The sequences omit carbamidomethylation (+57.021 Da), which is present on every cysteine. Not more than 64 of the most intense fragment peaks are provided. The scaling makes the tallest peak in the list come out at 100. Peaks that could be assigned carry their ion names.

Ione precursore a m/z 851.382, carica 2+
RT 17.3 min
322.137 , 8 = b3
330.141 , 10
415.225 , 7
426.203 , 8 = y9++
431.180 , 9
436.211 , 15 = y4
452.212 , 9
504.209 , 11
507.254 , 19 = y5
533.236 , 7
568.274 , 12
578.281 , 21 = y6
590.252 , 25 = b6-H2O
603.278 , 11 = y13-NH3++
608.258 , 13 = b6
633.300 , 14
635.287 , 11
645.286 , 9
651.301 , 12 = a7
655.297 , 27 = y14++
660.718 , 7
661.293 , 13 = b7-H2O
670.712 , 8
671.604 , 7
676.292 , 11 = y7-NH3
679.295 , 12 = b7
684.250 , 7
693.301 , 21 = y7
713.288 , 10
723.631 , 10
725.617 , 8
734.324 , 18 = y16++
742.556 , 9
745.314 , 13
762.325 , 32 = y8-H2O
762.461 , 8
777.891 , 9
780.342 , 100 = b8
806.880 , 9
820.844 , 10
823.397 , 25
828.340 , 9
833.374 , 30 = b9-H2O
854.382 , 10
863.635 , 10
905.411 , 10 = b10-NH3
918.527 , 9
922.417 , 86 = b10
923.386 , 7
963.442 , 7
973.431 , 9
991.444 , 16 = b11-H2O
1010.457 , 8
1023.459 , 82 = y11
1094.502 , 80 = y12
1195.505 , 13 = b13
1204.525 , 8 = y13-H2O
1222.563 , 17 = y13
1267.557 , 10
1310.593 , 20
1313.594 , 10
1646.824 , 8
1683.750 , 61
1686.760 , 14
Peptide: AYSASQATAASN(+0.98)AASSSR 0.99
Chemical formula: C67H108N22O30 | Matched intensity: 62% | Cleavages seen: 13 of 17 | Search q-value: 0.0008 | Protein match: Fibroin 2A (A0A8K1SRZ6) | Observed mass: 1700.749 Da | Residues whose order the peaks leave open: A1-Y2, S15-R18

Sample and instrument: The proteins had been digested by trypsin. These spectra were measured on timsTOF Pro.